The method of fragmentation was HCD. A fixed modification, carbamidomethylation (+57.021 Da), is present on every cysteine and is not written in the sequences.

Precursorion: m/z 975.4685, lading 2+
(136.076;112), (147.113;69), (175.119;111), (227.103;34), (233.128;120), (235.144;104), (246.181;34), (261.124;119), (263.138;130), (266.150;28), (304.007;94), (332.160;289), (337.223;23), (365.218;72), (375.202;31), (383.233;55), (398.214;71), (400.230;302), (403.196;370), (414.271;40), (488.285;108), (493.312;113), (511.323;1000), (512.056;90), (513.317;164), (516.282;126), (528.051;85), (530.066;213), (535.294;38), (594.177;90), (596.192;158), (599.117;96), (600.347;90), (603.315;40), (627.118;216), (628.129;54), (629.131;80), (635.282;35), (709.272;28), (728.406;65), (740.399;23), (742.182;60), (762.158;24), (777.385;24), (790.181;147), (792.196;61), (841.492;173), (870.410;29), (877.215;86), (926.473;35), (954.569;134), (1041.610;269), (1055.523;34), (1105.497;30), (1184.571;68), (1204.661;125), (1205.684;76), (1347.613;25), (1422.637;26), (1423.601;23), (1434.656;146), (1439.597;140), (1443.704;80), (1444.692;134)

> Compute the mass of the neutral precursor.
Subtract 1.00728 from the m/z and multiply the result by 2: 1948.922 Da.

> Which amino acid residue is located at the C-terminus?
Lysine (K).

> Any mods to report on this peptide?
No modifications to list.

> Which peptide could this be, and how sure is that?
#1 PYAAISYEEWNDPPAVK (near certain)

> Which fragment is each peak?
147.113 → y1
246.181 → y2
414.271 → y4
511.323 → y5
740.399 → y7
926.473 → y8
1055.523 → y9
1184.571 → y10
1347.613 → y11
1434.656 → y12
261.124 → b2
332.160 → b3
403.196 → b4
516.282 → b5
603.315 → b6
1439.597 → b12
233.128 → a2
375.202 → a4
488.285 → a5
266.150 → internal PPA
365.218 → internal PPAV
136.076 → Y immonium

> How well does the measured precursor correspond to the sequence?
The m/z calculates to 975.4676, so the error is +0.9 ppm.

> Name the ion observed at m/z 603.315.
m/z 603.315 is assigned as b6, that is, the first 6 residues (PYAAIS), charge 1+.